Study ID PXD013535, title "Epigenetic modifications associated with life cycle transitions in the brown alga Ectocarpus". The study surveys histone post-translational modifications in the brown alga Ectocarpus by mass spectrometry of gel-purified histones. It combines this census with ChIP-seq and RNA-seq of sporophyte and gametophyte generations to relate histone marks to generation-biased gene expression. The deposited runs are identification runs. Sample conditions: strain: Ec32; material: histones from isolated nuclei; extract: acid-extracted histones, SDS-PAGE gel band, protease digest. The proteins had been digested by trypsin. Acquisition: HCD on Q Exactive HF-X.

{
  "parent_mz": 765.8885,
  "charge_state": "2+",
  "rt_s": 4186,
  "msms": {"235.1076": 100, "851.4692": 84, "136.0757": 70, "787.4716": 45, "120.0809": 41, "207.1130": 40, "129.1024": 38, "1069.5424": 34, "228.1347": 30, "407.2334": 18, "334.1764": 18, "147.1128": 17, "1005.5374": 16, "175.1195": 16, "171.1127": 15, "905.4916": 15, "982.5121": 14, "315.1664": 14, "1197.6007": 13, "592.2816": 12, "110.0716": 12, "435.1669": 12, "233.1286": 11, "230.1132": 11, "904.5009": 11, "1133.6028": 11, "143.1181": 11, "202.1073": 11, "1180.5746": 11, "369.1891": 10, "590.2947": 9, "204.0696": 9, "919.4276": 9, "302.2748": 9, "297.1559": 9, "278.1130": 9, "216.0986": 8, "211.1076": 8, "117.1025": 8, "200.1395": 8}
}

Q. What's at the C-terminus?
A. Lysine (K).

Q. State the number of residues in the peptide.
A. The peptide is 13 residues long.

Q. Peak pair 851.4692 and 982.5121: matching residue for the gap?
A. Measured gap 131.0429 versus residue mass 131.0405: a match to methionine (M).

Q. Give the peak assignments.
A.
120.0809,immonium F
129.1024,y1-H2O
136.0757,immonium Y
143.1181,int AV-CO
147.1128,y1
171.1127,int AV
200.1395,int VQ-CO
207.1130,a2
216.0986,int QS
228.1347,int VQ
235.1076,b2
297.1559,int VQS-H2O
315.1664,int VQS
334.1764,b3
407.2334,y3
590.2947,y10-H2O^2+
592.2816,int PTFVM(+15.99)
787.4716,y7-CH4SO
851.4692,y7
982.5121,y8
1005.5374,y9-CH4SO
1069.5424,y9
1133.6028,y10-CH4SO
1180.5746,y10-NH3
1197.6007,y10

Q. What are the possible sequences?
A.
1. YAVQSMPTFVM(+15.99)IK | 99%

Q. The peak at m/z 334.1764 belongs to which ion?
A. Identity of m/z 334.1764: b3 - the first 3 residues (YAV), charge 1+.